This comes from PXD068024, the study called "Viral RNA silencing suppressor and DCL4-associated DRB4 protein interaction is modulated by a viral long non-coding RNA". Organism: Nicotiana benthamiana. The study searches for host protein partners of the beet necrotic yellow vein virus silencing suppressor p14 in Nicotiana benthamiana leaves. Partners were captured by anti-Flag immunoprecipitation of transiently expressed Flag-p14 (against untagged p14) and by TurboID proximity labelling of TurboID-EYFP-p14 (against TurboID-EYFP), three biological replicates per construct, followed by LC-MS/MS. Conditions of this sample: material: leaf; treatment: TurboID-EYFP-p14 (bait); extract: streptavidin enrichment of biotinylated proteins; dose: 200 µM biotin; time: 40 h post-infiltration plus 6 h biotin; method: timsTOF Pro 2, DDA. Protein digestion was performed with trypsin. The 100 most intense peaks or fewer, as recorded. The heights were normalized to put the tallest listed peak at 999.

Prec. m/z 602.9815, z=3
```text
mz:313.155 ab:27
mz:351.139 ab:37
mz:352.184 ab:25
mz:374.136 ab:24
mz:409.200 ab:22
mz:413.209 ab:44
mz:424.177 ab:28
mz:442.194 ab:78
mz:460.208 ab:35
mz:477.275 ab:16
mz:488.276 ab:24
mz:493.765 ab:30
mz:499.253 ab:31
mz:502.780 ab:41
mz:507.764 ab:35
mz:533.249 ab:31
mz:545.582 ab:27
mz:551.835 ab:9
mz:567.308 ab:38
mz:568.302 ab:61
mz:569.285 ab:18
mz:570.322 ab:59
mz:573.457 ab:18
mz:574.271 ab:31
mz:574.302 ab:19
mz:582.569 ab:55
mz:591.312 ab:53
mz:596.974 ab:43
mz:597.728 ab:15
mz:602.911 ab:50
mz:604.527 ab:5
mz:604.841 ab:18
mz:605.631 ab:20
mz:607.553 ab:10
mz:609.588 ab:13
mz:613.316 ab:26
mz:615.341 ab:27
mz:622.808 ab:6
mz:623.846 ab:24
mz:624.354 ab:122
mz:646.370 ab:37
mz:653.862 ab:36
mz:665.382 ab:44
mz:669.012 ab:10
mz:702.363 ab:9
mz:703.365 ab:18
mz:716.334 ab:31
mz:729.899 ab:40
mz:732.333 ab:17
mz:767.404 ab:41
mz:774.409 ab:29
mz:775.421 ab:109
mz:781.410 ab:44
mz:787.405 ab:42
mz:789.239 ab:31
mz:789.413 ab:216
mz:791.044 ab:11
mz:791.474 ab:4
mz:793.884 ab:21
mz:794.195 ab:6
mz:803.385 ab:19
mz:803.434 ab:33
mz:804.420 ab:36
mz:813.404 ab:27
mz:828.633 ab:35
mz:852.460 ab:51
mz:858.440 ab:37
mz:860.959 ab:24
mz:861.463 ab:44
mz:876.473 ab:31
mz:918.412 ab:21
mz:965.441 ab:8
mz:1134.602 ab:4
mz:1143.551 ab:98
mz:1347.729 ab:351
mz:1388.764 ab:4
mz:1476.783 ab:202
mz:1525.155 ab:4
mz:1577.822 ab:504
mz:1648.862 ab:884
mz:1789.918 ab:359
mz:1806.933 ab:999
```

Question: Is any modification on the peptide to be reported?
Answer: No reportable modification.

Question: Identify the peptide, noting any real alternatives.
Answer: SAATETIEKTETALVDK
Conf.: very high, 99%
Not ruled out: none close

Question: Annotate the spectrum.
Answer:
y6 646.370
y7 775.421
y8 876.473
y9^2 502.780
y10^2 567.308
y11^2 623.846
y12 1347.729
y13 1476.783
y14 1577.822
y14^2 789.413
y15 1648.862
b5 460.208
b8 803.385
y8-H2O 858.440
y11-NH3^2 615.341
y13-H2O^2 729.899
b4-H2O 313.155
b5-H2O 442.194
b10-H2O^2 507.764
b11-H2O 1143.551
b12-H2O^2 622.808
p-H2O^3 596.974
p 1806.933

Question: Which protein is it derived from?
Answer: transketolase (LOC104230044, A0A1U7WM95, Nicotiana sylvestris), residues 67 to 83; number of other genes with the same peptide: 2.

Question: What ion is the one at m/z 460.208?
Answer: Ion: b5. m/z: 460.208. Corresponds to the first 5 residues (SAATE), charge 1+.